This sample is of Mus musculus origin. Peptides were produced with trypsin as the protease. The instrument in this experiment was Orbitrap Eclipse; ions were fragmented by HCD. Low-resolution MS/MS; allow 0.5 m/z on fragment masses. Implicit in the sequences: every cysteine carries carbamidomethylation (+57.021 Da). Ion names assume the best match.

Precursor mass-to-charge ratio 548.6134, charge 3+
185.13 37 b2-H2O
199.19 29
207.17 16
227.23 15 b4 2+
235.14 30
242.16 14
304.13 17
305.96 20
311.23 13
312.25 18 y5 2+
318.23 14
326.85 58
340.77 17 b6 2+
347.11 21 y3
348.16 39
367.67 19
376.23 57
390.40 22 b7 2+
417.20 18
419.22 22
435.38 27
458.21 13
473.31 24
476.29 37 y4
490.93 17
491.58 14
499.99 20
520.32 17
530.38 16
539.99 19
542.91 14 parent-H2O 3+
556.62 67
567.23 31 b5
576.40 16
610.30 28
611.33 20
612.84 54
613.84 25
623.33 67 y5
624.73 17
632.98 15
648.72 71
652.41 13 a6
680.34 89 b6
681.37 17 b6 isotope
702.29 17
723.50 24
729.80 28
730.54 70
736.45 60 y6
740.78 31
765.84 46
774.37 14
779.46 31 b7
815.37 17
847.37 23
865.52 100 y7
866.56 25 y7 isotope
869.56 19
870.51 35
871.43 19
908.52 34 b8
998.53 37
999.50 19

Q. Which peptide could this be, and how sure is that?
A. SDLHNLVELFEAEK (confident, 99%)

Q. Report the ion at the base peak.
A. Peak m/z 865.52 -> y7: the last 7 residues (ELFEAEK), charge 1+.

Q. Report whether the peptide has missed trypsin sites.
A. No.

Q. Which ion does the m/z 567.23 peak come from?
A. At m/z 567.23: b5, corresponding to the first 5 residues (SDLHN), charge 1+.

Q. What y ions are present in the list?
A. y3, y4, y5, y6 and y7.